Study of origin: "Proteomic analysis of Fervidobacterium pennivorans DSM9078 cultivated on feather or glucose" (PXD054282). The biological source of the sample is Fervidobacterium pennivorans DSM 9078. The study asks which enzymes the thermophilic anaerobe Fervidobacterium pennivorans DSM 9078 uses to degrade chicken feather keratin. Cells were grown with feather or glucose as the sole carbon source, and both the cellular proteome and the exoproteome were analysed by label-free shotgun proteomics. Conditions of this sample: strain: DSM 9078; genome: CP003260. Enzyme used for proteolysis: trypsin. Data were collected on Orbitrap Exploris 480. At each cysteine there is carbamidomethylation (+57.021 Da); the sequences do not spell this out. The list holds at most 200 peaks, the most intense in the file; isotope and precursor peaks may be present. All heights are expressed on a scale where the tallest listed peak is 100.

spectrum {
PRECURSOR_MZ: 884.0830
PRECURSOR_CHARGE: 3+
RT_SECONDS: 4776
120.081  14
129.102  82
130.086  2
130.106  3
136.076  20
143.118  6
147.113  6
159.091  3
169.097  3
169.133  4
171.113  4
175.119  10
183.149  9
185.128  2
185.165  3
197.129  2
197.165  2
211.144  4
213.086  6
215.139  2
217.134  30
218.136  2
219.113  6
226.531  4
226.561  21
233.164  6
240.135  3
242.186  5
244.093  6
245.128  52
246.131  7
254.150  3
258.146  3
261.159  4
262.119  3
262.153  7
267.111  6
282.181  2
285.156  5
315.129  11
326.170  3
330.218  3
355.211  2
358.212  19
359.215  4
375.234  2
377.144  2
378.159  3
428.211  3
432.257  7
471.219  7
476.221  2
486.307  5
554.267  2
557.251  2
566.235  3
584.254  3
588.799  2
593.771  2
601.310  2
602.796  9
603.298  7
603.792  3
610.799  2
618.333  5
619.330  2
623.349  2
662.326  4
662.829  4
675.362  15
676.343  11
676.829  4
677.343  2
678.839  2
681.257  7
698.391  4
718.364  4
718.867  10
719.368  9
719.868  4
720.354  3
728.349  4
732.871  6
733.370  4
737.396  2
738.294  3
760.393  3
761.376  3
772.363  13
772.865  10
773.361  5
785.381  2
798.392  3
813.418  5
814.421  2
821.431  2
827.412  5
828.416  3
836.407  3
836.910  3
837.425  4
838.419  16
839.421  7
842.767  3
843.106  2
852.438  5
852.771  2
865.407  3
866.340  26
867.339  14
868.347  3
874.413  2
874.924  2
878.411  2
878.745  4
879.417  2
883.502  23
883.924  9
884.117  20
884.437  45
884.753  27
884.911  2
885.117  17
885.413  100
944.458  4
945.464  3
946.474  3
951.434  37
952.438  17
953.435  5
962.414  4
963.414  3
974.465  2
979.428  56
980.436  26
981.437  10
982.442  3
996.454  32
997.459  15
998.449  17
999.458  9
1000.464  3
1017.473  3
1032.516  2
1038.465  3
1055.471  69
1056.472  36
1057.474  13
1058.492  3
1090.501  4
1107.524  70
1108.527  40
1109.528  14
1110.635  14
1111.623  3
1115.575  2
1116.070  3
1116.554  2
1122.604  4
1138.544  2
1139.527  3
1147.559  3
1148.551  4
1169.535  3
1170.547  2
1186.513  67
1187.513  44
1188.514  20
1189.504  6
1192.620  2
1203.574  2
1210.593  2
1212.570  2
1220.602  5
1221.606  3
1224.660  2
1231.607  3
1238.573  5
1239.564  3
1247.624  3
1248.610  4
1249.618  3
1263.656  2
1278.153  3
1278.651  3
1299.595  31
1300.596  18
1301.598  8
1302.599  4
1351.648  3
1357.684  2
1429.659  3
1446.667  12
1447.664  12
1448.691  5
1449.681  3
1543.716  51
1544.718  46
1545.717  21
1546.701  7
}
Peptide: YMDRDGQLKPFIMGCYGWGISR
Conf.: secure
Chemical formula: C118H176N32O32S3 | Calculated mass: 2649.2291 Da | From protein: Proline--tRNA ligase (proS, H9UAR4) | Protein positions: 424-445 | Precursor neutral mass: 2649.227 Da | Order not fixed by the main ion series: Y1-R4
Annotated peaks: 175.119 = y1, 262.153 = y2, 375.234 = y3, 432.257 = y4, 618.333 = y5, 675.362 = y6, 838.419 = y7, 998.449 = y8, 1055.471 = y9, 1186.513 = y10, 1299.595 = y11, 1446.667 = y12, 1543.716 = y13, 772.363 = y13++, 836.407 = y14++, 566.235 = b4, 681.257 = b5, 738.294 = b6, 866.340 = b7, 979.428 = b8, 1107.524 = b9, 554.267 = b9++, 602.796 = b10++, 1351.648 = b11, 732.871 = b12++, 798.392 = b13++, 1238.573 = b21++, 245.128 = y2-NH3, 358.212 = y3-NH3, 601.310 = y5-NH3, 1429.659 = y12-NH3, 827.412 = y14-H2O++, 962.414 = b8-NH3, 1090.501 = b9-NH3, 267.111 = a2, 951.434 = a8, 878.411 = p-NH3+++, 143.118 = GI-CO internal, 171.113 = GI internal, 233.164 = FI-CO internal, 240.135 = GIS-H2O internal, 242.186 = LK internal, 258.146 = GIS internal, 261.159 = FI internal, 486.307 = LKPF internal, 120.081 = immonium F, 136.076 = immonium Y, 159.091 = immonium W, 246.131 = y2-NH3 isotope, 359.215 = y3-NH3 isotope, 603.298 = b10++ isotope, 733.370 = b12++ isotope, 772.865 = y13++ isotope, 773.361 = y13++ 2nd isotope, 836.910 = y14++ isotope, 839.421 = y7 isotope, 867.339 = b7 isotope, 868.347 = b7 2nd isotope, 878.745 = p-NH3+++ isotope, 952.438 = a8 isotope, 953.435 = a8 2nd isotope, 963.414 = b8-NH3 isotope, 980.436 = b8 isotope, 981.437 = b8 2nd isotope, 982.442 = b8 3rd isotope, 999.458 = y8 isotope, 1000.464 = y8 2nd isotope, 1056.472 = y9 isotope, 1057.474 = y9 2nd isotope, 1108.527 = b9 isotope, 1109.528 = b9 2nd isotope, 1187.513 = y10 isotope, 1188.514 = y10 2nd isotope, 1300.596 = y11 isotope, 1301.598 = y11 2nd isotope, 1302.599 = y11 3rd isotope, 1447.664 = y12 isotope, 1544.718 = y13 isotope, 1545.717 = y13 2nd isotope